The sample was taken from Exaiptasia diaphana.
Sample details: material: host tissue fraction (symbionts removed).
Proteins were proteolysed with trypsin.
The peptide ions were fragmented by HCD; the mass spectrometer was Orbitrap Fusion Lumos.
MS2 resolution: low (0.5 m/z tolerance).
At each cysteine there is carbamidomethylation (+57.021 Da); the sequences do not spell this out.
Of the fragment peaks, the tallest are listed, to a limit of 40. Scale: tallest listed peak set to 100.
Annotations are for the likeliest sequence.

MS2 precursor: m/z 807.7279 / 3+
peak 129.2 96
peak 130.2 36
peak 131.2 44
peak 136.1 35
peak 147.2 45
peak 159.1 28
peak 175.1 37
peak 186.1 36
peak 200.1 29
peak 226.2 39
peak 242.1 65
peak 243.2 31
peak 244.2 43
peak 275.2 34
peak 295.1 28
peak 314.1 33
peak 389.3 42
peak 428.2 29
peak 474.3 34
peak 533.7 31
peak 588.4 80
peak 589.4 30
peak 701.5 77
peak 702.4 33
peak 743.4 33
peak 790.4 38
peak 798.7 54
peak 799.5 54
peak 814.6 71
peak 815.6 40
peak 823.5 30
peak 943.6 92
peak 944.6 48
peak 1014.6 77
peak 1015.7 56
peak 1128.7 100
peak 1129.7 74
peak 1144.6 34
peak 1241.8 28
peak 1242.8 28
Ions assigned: [(147.2, "y1 +K"), (275.2, "y2 +K"), (474.3, "y4 +AQ"), (588.4, "y5 +N"), (295.1, "y5++"), (701.5, "y6 +I"), (814.6, "y7 +L"), (943.6, "y8 +E"), (1014.6, "y9 +A"), (1128.7, "y10 +N"), (1241.8, "y11 +L"), (242.1, "b2 +LQ"), (389.3, "b3 +M(+15.99)"), (823.5, "b7"), (129.2, "y1-H2O"), (589.4, "y5 iso1"), (702.4, "y6 iso1"), (815.6, "y7 iso1"), (944.6, "y8 iso1"), (1015.7, "y9 iso1"), (1129.7, "y10 iso1")]
Call: LQM(+15.99)M(+15.99)TGENENLNAELINAQKK
Certainty: almost certain, 99%
Runners-up: none
Monoisotopic mass: 2420.1676 Da; Precursor error: -2.3 ppm; Bonds covered: 13 of 20; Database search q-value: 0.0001; Protein match: Uncharacterized protein (A0A913WWE5); Position in protein: 1780-1800; Protein's organism: Exaiptasia diaphana; Stretches of unproven order: L1-Q2, M4-E7, N8-N10, A18-Q19